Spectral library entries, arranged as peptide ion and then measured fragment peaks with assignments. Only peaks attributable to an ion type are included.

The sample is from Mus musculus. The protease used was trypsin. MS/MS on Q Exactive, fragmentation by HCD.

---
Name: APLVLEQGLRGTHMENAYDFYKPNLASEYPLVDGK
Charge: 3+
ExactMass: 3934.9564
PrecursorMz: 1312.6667
masses: [319.1608,381.2495,418.2299,425.2363,610.3541,628.3665,791.4296,873.9614,909.4781,920.9800,991.0007,1007.5021,1048.5117,1078.5475,1122.0590,1152.5515,1173.5933,1203.5809,1258.6233,1267.6375,1287.6550,1305.6626,1306.6527,1372.7571,1402.7260,1429.7091,1465.2327,1465.7355,1503.8036,1530.8164,1573.2777,1645.7864,1646.3190,1654.8057,1759.8979,1809.4266,1866.9124,2096.0312]
heights: [225,58,154,71,63,639,203,154,161,176,69,84,401,158,259,67,85,423,70,822,59,60,293,72,999,68,61,159,61,144,213,67,60,483,63,55,237,181]
ann: ["y3","b4","y4","PLVD internal","y6-H2O","y6","y7","b16^2+","b17^2+","y16^2+","b18^2+","y9","b19^2+","y10","b20^2+","y20^2+","y11-H2O","b21^2+","b22-H2O^2+","b22^2+","y12-H2O","y12","precursor-H2O^3+","b13","y13","b25^2+","b26^2+","b26^2+ iso1","b14","y14","b28^2+","b29-H2O^2+","b29-NH3^2+","b29^2+","b31^2+","b32^2+","b33^2+","b19"]
Certainty: 99%